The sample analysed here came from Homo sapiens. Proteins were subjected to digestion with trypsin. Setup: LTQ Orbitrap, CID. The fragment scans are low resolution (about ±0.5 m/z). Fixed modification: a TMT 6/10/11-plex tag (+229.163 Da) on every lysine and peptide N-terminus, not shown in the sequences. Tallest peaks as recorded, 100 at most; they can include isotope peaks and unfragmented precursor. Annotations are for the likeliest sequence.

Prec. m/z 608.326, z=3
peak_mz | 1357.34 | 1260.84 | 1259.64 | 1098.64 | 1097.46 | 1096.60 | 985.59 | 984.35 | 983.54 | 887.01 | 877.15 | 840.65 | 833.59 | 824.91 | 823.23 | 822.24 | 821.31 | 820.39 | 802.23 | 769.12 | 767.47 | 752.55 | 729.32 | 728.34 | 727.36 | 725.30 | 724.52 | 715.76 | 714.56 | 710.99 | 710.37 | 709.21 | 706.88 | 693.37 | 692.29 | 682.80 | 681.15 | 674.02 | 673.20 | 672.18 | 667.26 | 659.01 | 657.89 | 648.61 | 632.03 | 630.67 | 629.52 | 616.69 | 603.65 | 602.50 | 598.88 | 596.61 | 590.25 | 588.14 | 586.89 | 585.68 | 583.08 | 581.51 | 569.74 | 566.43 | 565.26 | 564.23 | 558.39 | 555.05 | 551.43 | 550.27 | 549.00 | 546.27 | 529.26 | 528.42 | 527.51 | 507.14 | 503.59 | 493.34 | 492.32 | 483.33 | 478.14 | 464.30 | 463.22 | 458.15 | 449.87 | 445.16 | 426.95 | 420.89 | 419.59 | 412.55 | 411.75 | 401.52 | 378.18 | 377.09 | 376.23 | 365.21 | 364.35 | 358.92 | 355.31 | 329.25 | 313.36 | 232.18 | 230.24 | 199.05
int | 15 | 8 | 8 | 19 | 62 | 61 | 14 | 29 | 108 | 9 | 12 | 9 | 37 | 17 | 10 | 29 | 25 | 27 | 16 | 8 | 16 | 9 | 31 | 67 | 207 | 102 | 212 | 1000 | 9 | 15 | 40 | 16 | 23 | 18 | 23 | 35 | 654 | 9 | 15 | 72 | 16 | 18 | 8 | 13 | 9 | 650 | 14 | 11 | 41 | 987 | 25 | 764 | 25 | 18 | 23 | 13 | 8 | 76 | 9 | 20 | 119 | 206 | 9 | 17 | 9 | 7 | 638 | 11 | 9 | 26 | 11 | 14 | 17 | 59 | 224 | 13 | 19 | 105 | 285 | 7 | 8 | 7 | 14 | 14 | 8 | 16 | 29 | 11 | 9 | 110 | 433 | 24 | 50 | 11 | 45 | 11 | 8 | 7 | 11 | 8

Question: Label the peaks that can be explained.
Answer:
ion	m/z
y1	376.23
y2	463.22
y3	564.23
y4	727.36
y4++	364.35
b4	692.29
b5	820.39
b6	983.54
b6++	492.32
b7	1096.60
b7++	549.00
b8++	630.67
b9++	681.15
b10++	724.52
y4-NH3	710.37
y5-H2O++	411.75
b10-H2O++	715.76
precursor-H2O+++	602.50
y1 13C	377.09
y2 13C	464.30
y4 13C	728.34
b6 13C	984.35

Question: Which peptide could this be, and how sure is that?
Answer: EM[Oxidation]VSQYLYTSK 99%

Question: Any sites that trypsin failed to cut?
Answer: None.

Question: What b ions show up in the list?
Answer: b4, b5, b6, b7, b8, b9 and b10.